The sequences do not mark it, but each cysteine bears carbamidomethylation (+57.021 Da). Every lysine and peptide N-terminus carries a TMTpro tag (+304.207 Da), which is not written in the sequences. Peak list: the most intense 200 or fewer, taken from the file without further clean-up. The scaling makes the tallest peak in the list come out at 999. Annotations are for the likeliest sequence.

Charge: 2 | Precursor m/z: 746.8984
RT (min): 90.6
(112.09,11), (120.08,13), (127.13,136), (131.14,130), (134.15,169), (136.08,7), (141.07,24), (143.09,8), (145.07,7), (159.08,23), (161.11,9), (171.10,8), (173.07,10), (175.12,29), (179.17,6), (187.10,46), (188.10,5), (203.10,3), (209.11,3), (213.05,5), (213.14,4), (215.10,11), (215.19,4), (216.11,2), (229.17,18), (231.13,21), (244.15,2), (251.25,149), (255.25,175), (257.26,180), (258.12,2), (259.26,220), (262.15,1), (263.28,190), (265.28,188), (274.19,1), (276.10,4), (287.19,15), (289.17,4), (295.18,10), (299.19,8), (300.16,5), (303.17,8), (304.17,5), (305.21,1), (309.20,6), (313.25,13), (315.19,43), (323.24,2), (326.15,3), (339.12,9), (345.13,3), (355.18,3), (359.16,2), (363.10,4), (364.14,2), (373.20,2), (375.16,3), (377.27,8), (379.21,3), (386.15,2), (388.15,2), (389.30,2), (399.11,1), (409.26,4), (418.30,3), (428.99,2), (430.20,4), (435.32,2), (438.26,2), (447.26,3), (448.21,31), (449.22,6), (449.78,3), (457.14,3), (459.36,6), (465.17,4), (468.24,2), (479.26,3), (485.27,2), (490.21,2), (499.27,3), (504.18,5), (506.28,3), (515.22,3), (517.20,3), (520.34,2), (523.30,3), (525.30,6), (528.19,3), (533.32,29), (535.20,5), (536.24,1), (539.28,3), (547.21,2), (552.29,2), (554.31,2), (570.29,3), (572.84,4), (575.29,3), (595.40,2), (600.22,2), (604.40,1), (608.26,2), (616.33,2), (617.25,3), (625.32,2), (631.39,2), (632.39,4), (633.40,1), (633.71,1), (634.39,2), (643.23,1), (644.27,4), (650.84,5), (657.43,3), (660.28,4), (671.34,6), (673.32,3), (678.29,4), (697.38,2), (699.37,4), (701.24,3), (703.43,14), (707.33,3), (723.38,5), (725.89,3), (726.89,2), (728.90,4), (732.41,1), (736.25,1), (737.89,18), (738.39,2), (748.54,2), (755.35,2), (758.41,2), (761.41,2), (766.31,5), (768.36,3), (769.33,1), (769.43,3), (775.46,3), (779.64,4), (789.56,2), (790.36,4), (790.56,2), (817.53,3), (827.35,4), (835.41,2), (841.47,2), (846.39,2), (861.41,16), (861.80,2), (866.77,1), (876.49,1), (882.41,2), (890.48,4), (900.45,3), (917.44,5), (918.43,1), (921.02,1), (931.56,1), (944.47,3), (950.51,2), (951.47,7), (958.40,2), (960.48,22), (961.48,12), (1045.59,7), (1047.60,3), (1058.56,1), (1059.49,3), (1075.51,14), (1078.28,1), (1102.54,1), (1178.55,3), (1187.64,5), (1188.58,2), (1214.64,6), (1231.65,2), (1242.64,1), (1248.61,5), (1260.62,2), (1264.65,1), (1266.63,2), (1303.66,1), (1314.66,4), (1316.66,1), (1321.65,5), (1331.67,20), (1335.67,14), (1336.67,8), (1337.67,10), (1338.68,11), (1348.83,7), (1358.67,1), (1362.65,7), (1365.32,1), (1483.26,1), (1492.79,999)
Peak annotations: 112.09: imm. R-NH3; 127.13: reporter; 131.14: reporter; 134.15: reporter; 175.12: y1; 262.15: y2; 418.30: b1; 430.20: y4-H2O; 448.21: y4; 449.22: y4 M+1; 533.32: b2; 604.40: a3; 632.39: b3; 703.43: b4; 737.89: precursor-H2O^2; 738.39: precursor-H2O^2 M+1; 790.36: y7; 861.41: y8; 960.48: y9; 961.48: y9 M+1; 1045.59: b7; 1075.51: y10; 1214.64: b9-NH3; 1231.65: b9
Leading candidate: IDVALNDGESR
Conf.: 90%
PTMs: only the fixed ones
Elemental formula: C56[13C]7H106N16[15N]2O23
Calculated mass: 1491.7854 Da
Explained intensity: 19%
Backbone bonds with an ion: 7 of 10
Protein match: VPS26 retromer complex component A (Vps26a, A0A8C2LYK8)
Protein positions: 46-56
Taxon: Cricetulus griseus
Precursor neutral mass: 1491.782 Da
Specificity: one end was not made by the enzyme

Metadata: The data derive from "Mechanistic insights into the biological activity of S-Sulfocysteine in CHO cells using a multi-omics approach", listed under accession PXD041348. This one is from Cricetulus griseus. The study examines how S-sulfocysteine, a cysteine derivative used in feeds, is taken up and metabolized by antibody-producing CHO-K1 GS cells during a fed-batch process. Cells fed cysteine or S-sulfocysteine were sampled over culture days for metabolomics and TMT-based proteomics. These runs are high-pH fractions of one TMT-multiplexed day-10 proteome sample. Sample conditions: run type: fraction series; strain: CHO-K1 GS; material: cells; extract: tryptic peptides, high pH reversed-phase fraction; fraction: fraction 1. enzyme=trypsin. Spectra from timsTOF Pro.